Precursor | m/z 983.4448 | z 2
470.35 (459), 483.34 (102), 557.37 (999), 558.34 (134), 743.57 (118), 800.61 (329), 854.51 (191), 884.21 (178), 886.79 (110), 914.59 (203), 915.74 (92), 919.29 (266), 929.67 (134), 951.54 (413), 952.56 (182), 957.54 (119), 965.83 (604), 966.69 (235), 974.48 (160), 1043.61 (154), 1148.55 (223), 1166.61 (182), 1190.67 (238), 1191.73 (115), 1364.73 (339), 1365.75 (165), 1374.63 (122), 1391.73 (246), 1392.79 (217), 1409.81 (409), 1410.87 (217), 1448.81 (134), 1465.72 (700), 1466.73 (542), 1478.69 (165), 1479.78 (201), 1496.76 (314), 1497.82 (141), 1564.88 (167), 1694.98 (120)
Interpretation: AQTTVTC[Propionamide]M[Oxidation]ENGWSPTPR (very likely)
Theoretical neutral mass: 1964.8720 Da
Mass error: +1.5 ppm
Cleavages seen: 12 of 16
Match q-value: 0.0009
Source protein: Complement factor H (CFH, P08603)
Position in protein: 425-441
Protein's organism: Homo sapiens
Precursor neutral mass: 1964.875 Da
Stretches of unproven order: A1-Q2, P14-T15, P16-R17
Peak annotations: 470.35: y4 | 483.34: b5-H2O | 557.37: y5 | 558.34: y5+i | 743.57: y6 | 800.61: y7 | 884.21: y15^2 | 914.59: y8 | 915.74: y8+i | 974.48: parent-H2O^2 | 1043.61: y9 | 1148.55: b10-H2O | 1166.61: b10 | 1190.67: y10 | 1191.73: y10+i | 1364.73: y11 | 1365.75: y11+i | 1391.73: b12-H2O | 1392.79: b12-H2O+i | 1409.81: b12 | 1410.87: b12+i | 1448.81: y12-NH3 | 1465.72: y12 | 1466.73: y12+i | 1478.69: b13-H2O | 1479.78: b13-NH3 | 1496.76: b13 | 1497.82: b13+i | 1564.88: y13 | 1694.98: b15

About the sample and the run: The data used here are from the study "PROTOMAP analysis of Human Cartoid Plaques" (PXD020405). Source species: Homo sapiens. The sample was digested using trypsin. Acquired with CID fragmentation. Expect fragment mass errors of up to 0.5 m/z.